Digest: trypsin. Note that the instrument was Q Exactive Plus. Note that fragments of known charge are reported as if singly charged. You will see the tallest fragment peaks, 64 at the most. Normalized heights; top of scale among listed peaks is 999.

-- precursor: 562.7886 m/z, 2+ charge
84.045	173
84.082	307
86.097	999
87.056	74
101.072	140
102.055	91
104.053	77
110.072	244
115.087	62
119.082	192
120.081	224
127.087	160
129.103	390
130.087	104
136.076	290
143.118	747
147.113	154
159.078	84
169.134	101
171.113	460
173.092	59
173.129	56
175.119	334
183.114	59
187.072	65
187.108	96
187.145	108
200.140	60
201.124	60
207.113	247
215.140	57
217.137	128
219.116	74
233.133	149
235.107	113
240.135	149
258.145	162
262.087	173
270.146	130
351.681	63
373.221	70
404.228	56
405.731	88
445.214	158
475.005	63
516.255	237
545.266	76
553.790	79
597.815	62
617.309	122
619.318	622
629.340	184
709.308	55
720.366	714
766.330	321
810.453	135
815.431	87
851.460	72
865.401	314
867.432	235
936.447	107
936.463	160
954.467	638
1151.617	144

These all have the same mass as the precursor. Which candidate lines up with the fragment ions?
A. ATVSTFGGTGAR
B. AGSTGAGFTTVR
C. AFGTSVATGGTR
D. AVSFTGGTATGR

Answer: D

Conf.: 99%
Peak assignments: 120.08 -> imm(F), 143.12 -> a2, 171.11 -> b2, 175.12 -> y1, 240.14 -> b3-18, 258.15 -> b3, 351.68 -> y8-18^2, 404.23 -> y4, 553.79 -> parent-18^2, 619.32 -> y7, 720.37 -> y8, 867.43 -> y9, 936.45 -> y10-18, 954.47 -> y10